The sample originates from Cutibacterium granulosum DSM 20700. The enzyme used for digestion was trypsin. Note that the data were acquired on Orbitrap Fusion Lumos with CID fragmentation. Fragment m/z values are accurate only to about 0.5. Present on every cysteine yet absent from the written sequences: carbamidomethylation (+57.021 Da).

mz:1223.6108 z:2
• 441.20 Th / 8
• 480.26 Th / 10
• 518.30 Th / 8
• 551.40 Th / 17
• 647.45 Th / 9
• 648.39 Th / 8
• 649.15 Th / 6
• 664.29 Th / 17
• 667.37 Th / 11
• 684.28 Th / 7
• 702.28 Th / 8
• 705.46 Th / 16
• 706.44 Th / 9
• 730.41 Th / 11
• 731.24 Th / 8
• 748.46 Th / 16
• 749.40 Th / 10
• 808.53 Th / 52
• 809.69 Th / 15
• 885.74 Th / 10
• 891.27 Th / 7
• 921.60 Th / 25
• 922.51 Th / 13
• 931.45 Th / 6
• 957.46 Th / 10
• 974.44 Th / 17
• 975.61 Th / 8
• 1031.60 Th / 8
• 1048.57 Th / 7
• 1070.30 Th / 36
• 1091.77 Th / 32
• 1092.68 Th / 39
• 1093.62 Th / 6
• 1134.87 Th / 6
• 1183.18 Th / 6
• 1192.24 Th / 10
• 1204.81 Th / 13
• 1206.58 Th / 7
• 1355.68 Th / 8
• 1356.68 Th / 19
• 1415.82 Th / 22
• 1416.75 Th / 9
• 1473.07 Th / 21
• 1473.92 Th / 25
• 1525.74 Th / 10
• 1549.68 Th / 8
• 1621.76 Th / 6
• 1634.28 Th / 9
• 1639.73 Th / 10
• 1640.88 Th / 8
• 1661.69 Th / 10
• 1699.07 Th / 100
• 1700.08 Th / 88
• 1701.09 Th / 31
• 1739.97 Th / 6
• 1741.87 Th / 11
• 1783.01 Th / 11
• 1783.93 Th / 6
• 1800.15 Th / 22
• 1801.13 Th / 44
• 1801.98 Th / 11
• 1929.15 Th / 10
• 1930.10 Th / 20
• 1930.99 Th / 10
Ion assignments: y4 (480.26), y5 +A (551.40), y6 +L (664.29), y8 +GS (808.53), y9 +I (921.60), y11 +GL (1091.77), y12 +I (1204.81), y14 +PN (1415.82), y15 +G (1473.07), y17 +PE (1699.07), y18 +T (1800.15), y19 +E (1929.15), y21²⁺ +PI (1070.30), b4 (518.30), b5 +E (647.45), b6 +T (748.46), b8 +PE (974.44), b9 +G (1031.60), b12 +PNI (1355.68), b14 +GL (1525.74), b17 +IGS (1783.01), b6-H2O (730.41), b15-NH3 (1621.76), b6 13C (749.40), y8 13C (809.69), y9 13C (922.51), b8 13C (975.61), y14 13C (1416.75), y17 13C (1700.08), b17 13C (1783.93)
Suggested sequence: M(ox)CPIETPEGPNIGLIGSLASFAR
Conf.: 99%
Other contenders: nothing close
Formula: C106H172N28O34S2
Explained intensity: 60%
Cleavages seen: 13 of 22
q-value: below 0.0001
Order not shown by the fragments: M1-C2, P3-I4, P7-E8, P10-N11, G13-L14, G16-S17, S20-R23